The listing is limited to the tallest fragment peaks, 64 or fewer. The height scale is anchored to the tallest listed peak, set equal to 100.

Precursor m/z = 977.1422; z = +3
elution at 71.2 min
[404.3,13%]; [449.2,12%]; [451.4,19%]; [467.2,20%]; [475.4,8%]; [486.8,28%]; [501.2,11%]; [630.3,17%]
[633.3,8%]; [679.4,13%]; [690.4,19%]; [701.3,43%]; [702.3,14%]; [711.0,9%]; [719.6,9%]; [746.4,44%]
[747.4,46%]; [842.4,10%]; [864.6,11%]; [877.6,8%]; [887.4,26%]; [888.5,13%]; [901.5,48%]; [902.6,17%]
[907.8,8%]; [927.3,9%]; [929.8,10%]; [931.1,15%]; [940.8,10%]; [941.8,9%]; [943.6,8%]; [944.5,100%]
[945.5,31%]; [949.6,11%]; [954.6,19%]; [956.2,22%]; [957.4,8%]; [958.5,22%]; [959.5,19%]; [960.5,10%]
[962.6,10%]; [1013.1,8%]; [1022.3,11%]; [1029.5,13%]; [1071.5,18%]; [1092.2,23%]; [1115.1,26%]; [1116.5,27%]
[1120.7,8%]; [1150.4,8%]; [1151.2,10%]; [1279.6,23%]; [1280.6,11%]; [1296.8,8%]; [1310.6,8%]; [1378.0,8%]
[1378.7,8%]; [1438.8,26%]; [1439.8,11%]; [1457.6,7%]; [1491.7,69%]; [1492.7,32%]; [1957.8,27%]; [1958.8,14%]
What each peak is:
501.2 → y3+
630.3 → y4+
701.3 → y5+
887.4 → y6+
958.5 → y7+
1029.5 → y8+
1116.5 → y9+
1279.6 → y10+
1491.7 → y12+
746.4 → y12++
931.1 → y16++
1957.8 → y17+
1092.2 → y20++
1120.7 → y21++
404.3 → b1+
475.4 → b2+
633.3 → b4+
690.4 → b5+
747.4 → b6+
901.5 → b8+
451.4 → b8++
486.8 → b9++
1310.6 → b13+
1438.8 → b14+
907.8 → b17++
1022.3 → b20++
1115.1 → b21++
1296.8 → b24++
1378.0 → b25++
954.6 → b9-H2O+
711.0 → b14-H2O++
1013.1 → b20-H2O++
944.5 → a9+
702.3 → y5+ isotope
888.5 → y6+ isotope
902.6 → b8+ isotope
1280.6 → y10+ isotope
1439.8 → b14+ isotope
1492.7 → y12+ isotope
1958.8 → y17+ isotope
Top candidate: [+304.2071]-VATGGGPGAPPGSQPDYSAAWAEYYR
ID confidence: 99%
Other possibilities: none
Modifications: a TMTpro tag on the N-terminus | Molecular formula: C126[13C]7H190N32[15N]2O41 | Precursor mass error: +1.5 ppm | Share of listed intensity explained: 75% | Neutral mass: 2928.405 Da | Peptide ends: one end was not made by the enzyme | Residues the ladder does not order: T3-G4, P7-G8, P11-S13, P15-D16

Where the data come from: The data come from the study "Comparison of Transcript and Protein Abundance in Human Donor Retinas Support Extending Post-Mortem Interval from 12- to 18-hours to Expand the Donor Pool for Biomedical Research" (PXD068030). The sample comes from Homo sapiens. The digestion used trypsin. Acquisition: CID on Orbitrap Eclipse. Low-resolution MS/MS; allow 0.5 m/z on fragment masses.